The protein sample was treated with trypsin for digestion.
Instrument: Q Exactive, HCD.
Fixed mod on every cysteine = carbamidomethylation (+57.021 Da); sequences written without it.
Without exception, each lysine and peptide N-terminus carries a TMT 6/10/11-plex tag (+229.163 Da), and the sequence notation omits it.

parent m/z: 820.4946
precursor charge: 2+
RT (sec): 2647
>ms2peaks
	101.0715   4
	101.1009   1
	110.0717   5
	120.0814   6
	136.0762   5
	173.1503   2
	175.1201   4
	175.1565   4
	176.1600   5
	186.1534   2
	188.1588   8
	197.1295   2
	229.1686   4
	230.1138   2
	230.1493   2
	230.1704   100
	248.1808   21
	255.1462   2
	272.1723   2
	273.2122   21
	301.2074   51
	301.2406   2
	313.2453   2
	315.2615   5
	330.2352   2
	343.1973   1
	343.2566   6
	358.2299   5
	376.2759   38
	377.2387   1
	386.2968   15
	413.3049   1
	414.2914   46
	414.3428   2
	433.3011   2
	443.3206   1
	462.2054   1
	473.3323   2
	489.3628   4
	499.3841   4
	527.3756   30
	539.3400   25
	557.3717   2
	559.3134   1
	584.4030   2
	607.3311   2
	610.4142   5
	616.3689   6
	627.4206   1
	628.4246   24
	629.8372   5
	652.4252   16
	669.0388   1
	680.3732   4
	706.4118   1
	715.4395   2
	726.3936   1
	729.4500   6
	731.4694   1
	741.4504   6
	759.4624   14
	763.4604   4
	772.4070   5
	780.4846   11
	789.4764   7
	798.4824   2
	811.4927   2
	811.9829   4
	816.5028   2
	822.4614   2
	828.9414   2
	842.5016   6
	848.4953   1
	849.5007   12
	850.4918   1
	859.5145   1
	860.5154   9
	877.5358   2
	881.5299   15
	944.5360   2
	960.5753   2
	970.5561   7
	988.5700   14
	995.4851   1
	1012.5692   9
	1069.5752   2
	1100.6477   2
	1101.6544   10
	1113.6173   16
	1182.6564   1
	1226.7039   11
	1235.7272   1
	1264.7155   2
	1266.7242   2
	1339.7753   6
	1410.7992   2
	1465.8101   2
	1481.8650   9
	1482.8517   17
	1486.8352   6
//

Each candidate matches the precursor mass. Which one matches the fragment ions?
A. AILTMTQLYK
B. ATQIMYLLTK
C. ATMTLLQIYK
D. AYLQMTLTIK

A - AILTMTQLYK.

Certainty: near certain, 99%
Ion assignments: 230.1704 [cleaved tag], 301.2074 [b(1)], 414.2914 [b(2)], 376.2759 [y(1)], 527.3756 [b(3)], 539.3400 [y(2)], 628.4246 [b(4)], 273.2122 [a(1)], 1113.6173 [y(7)], 652.4252 [y(3)], 881.5299 [y(5)], 386.2968 [a(2)], 759.4624 [b(5)], 988.5700 [b(7)], 780.4846 [y(4)], 1226.7039 [y(8)], 1101.6544 [b(8)], 860.5154 [b(6)], 1012.5692 [y(6)], 970.5561 [b(7)-18], 741.4504 [b(5)-18], 1339.7753 [y(9)], 842.5016 [b(6)-18], 610.4142 [b(4)-18], 136.0762 [imm. Y], 101.0715 [imm. Q], 499.3841 [a(3)], 811.9829 [p-17^2+], 763.4604 [y(4)-17], 960.5753 [a(7)], 811.4927 [p-18^2+], 1264.7155 [b(9)], 230.1138 [int(TQ)], 731.4694 [a(5)], 462.2054 [int(TMTQ)], 343.1973 [int(TQL)]